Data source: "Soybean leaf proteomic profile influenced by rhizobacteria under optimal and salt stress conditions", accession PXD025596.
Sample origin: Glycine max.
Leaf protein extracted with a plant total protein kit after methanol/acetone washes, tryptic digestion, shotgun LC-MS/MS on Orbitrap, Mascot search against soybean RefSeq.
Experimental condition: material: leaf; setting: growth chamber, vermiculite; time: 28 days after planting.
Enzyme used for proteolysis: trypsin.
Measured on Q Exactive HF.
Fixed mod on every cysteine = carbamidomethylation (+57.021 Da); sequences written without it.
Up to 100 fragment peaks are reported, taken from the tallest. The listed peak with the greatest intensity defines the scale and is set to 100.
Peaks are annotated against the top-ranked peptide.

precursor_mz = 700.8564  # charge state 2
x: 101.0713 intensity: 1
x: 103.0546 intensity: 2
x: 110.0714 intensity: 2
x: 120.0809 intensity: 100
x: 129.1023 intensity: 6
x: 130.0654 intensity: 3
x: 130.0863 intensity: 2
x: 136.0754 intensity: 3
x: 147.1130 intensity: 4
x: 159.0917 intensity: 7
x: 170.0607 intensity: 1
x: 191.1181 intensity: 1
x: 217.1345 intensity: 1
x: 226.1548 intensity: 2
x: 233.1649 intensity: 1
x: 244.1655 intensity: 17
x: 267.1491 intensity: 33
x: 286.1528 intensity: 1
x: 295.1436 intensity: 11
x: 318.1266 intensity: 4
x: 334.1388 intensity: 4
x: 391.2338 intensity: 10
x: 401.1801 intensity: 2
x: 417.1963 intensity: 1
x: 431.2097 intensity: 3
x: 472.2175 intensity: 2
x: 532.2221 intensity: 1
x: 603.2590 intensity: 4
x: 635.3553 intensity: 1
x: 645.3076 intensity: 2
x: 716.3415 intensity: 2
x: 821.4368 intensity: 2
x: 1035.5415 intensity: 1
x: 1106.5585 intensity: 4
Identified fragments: imm. F 120.0809, y1-H2O 129.1023, y1-NH3 130.0863, y1 147.1130, imm. W 159.0917, y2-H2O 226.1548, y2 244.1655, a2 267.1491, internal VW 286.1528, b2 295.1436, internal WM 318.1266, internal FAD 334.1388, y3 391.2338, internal DVW 401.1801, internal VWM 417.1963, internal WML 431.2097, internal ADVW 472.2175, internal DVWM 532.2221, y5 635.3553, y6 821.4368, y8 1035.5415
Candidate sequences:
1. FFADVWMLFPK (near certain)
Theoretical neutral mass: 1399.6999 Da | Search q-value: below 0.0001 | Precursor neutral mass: 1399.698 Da | Stretches of unproven order: D4-V5, M7-L8